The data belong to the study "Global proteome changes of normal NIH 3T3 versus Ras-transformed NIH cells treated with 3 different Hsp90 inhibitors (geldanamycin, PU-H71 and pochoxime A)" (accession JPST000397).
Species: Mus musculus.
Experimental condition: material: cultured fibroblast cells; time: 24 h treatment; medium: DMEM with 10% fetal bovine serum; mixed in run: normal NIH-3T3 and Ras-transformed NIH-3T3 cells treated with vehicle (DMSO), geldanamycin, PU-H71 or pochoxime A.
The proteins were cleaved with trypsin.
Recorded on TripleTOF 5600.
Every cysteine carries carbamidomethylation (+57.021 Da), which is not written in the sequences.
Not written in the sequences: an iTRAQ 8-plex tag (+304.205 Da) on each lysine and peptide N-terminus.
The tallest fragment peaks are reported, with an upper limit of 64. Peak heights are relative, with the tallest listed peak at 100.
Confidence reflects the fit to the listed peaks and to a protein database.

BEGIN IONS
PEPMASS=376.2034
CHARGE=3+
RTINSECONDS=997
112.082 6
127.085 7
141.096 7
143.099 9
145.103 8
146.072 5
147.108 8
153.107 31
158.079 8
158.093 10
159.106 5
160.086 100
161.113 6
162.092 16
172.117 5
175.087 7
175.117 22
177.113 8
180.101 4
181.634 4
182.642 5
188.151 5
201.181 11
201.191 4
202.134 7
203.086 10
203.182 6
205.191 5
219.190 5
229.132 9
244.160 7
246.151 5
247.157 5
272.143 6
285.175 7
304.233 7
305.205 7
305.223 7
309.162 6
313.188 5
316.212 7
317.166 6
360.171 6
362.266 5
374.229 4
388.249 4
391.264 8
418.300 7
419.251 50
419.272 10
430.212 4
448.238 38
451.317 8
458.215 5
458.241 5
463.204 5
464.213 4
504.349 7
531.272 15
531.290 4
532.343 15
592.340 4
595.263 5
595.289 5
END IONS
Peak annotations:
mz,ion
158.093,y1-17
175.117,y1
229.132,y2-17
246.151,y2
360.171,y3-17
391.264,a1
419.251,b1
448.238,y4
463.204,int(LM[Oxidation]AM)
504.349,a2
532.343,b2
595.263,y5
Likeliest peptide: NLM[Oxidation]AMAR, probability 80% / NLMAM[Oxidation]AR, probability 10%
Same sequence; the site is what is uncertain.
Protein's organism: Mus musculus